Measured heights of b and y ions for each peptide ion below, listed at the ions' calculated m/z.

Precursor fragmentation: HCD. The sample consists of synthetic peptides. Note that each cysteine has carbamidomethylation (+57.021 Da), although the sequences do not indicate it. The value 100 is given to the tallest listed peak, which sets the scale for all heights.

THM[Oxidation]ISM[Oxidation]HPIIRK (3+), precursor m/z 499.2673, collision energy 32
<pre>
	147.1128 4.00 "y1"
	239.1139 66.02 "b2"
	303.2139 4.00 "y2"
	313.7210 54.00 "y5 2+"
	382.2505 8.00 "y6 2+"
	386.1493 9.00 "b3"
	416.2980 15.00 "y3"
	435.6835 7.00 "b7 2+"
	455.7682 2.00 "y7 2+"
	499.2842 32.01 "y8 2+"
	529.3820 12.00 "y4"
	540.7519 2.00 "b9 2+"
	555.8262 9.00 "y9 2+"
	586.2654 4.00 "b5"
	626.4348 100.00 "y5"
	629.3439 26.00 "y10 2+"
	697.8734 2.00 "y11 2+"
	733.3008 6.00 "b6"
	763.4937 9.00 "y6"
	870.3597 3.00 "b7"
	997.5612 3.00 "y8"
</pre>

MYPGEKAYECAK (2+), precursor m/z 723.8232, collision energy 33
<pre>
	147.1128 4.00 "y1"
	218.1499 3.00 "y2"
	295.1111 6.00 "b2"
	378.1806 5.00 "y3"
	435.2129 1.00 "y7 2+"
	507.2232 3.00 "y4"
	528.2449 6.00 "y9 2+"
	576.7713 100.00 "y10 2+"
	658.3030 7.00 "y11 2+"
	670.2865 7.00 "y5"
	741.3236 11.00 "y6"
	869.4186 5.00 "y7"
	998.4612 2.00 "y8"
	1055.4827 6.00 "y9"
	1152.5354 20.00 "y10"
</pre>

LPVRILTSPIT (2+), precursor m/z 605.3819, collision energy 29
<pre>
	120.0655 18.99 "y1"
	211.1441 37.01 "b2"
	233.1496 4.00 "y2"
	310.2125 1.00 "b3"
	330.2024 52.98 "y3"
	346.7445 1.00 "b6 2+"
	397.2683 4.00 "b7 2+"
	417.2344 14.00 "y4"
	440.7844 28.00 "b8 2+"
	466.3136 8.00 "b4"
	489.3108 56.98 "b9 2+"
	518.2820 2.00 "y5"
	545.8528 12.00 "b10 2+"
	548.8398 5.00 "y10 2+"
	579.3977 6.00 "b5"
	692.4818 18.99 "b6"
	793.5294 20.00 "b7"
	880.5615 100.00 "b8"
	900.5513 2.00 "y8"
	977.6143 4.00 "b9"
	999.6197 4.00 "y9"
	1090.6982 16.00 "b10"
	1096.6725 4.00 "y10"
</pre>

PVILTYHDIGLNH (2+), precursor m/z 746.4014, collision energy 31
<pre>
	156.0768 60.99 "y1"
	197.1284 100.00 "b2"
	270.1197 23.00 "y2"
	310.2125 71.00 "b3"
	383.2037 4.00 "y3"
	403.2012 4.00 "y7 2+"
	423.2966 14.00 "b4"
	440.2252 20.00 "y4"
	470.2504 1.00 "b8 2+"
	484.7329 4.00 "y8 2+"
	524.3442 7.00 "b5"
	535.2567 8.00 "y9 2+"
	553.3093 18.01 "y5"
	555.3031 2.00 "b10 2+"
	591.7988 10.00 "y10 2+"
	648.3408 26.00 "y11 2+"
	668.3362 17.00 "y6"
	697.8750 5.00 "y12 2+"
	805.3951 27.00 "y7"
	824.4665 5.00 "b7"
	939.4935 12.00 "b8"
	968.4584 20.00 "y8"
	1052.5775 7.00 "b9"
	1069.5061 31.01 "y9"
	1109.5990 7.00 "b10"
	1182.5902 26.00 "y10"
	1222.6830 7.00 "b11"
	1295.6743 14.00 "y11"
	1336.7260 10.00 "b12"
	1394.7427 2.00 "y12"
</pre>

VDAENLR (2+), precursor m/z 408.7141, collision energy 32
<pre>
	175.1190 32.01 "y1"
	215.1026 24.00 "b2"
	286.1397 3.00 "b3"
	288.2030 9.00 "y2"
	402.2459 20.00 "y3"
	531.2885 15.00 "y4"
	602.3256 89.01 "y5"
	717.3526 100.00 "y6"
</pre>

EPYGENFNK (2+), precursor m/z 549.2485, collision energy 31
<pre>
	147.1128 52.00 "y1"
	227.1026 4.00 "b2"
	261.1557 31.01 "y2"
	408.2242 26.00 "y3"
	436.2009 26.00 "y7 2+"
	484.7273 31.01 "y8 2+"
	522.2671 54.98 "y4"
	651.3097 21.00 "y5"
	708.3311 100.00 "y6"
	871.3945 58.98 "y7"
</pre>

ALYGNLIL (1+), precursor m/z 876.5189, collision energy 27
<pre>
	185.1284 3.00 "b2"
	245.1860 3.00 "y2"
	348.1918 4.00 "b3"
	405.2133 5.00 "b4"
	519.2562 32.01 "b5"
	632.3402 100.00 "b6"
	692.3978 9.00 "y6"
	745.4243 37.99 "b7"
</pre>

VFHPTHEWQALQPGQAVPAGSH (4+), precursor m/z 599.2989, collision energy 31
<pre>
	156.0768 25.00 "y1"
	234.6137 20.00 "y5 2+"
	243.1088 6.00 "y2"
	247.1441 2.00 "b2"
	284.1479 5.00 "y6 2+"
	300.1302 12.00 "y3"
	371.1674 10.00 "y4"
	384.2030 14.00 "b3"
	460.7329 9.00 "y10 2+"
	468.2201 100.00 "y5"
	517.7458 2.00 "b8 2+"
	567.2885 10.00 "y6"
	581.7751 26.00 "b9 2+"
	609.9691 4.00 "b16 3+"
	617.2936 56.01 "b10 2+"
	638.3256 12.00 "y7"
	673.8356 24.00 "b11 2+"
	675.3428 2.00 "b18 3+"
	719.3624 1.00 "b6"
	737.8649 37.01 "b12 2+"
	766.3842 2.00 "y8"
	814.9020 4.00 "b14 2+"
	823.4057 4.00 "y9"
	848.4050 4.00 "b7"
	878.9313 2.00 "b15 2+"
	914.4499 4.00 "b16 2+"
	920.4584 4.00 "y10"
	1034.4843 3.00 "b8"
	1162.5428 3.00 "b9"
	1233.5800 3.00 "b10"
	1346.6641 6.00 "b11"
	1474.7227 7.00 "b12"
</pre>

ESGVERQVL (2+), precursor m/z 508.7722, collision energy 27
<pre>
	132.1019 16.00 "y1"
	217.0819 42.99 "b2"
	231.1703 4.00 "y2"
	274.1034 5.00 "b3"
	393.6907 6.00 "b7 2+"
	443.2249 3.00 "b8 2+"
	502.2144 3.00 "b5"
	515.3300 34.01 "y4"
	658.3155 4.00 "b6"
	743.4410 13.00 "y6"
	786.3741 9.00 "b7"
	800.4625 100.00 "y7"
	885.4424 7.00 "b8"
</pre>

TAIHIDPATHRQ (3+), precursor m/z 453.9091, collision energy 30
<pre>
	147.0764 12.00 "y1"
	173.0921 25.00 "b2"
	220.6219 8.00 "y3 2+"
	271.1457 14.00 "y4 2+"
	286.1761 2.00 "b3"
	303.1775 11.00 "y2"
	306.6642 5.00 "y5 2+"
	326.1767 11.00 "b6 2+"
	355.1906 100.00 "y6 2+"
	374.7030 5.00 "b7 2+"
	412.7041 7.00 "y7 2+"
	423.2350 20.00 "b4"
	440.2365 34.01 "y3"
	460.7455 2.00 "b9 2+"
	469.2462 9.00 "y8 2+"
	529.2749 4.00 "b10 2+"
	536.3191 8.00 "b5"
	537.7756 43.99 "y9 2+"
	541.2841 66.99 "y4"
	594.3176 13.00 "y10 2+"
	607.3254 3.00 "b11 2+"
	612.3212 22.00 "y5"
	629.8362 4.00 "y11 2+"
	651.3461 56.01 "b6"
	709.3740 38.99 "y6"
	748.3988 4.00 "b7"
	819.4359 4.00 "b8"
	824.4009 16.00 "y7"
	937.4850 8.00 "y8"
</pre>

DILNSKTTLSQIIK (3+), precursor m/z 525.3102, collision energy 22
<pre>
	147.1128 1.00 "y1"
	229.1183 18.99 "b2"
	342.2024 3.00 "b3"
	559.8426 4.00 "y10 2+"
	588.3715 6.00 "y5"
	616.8641 24.00 "y11 2+"
	673.4061 100.00 "y12 2+"
	701.4556 3.00 "y6"
	802.5033 1.00 "y7"
	873.4677 1.00 "b8"
	903.5510 1.00 "y8"
</pre>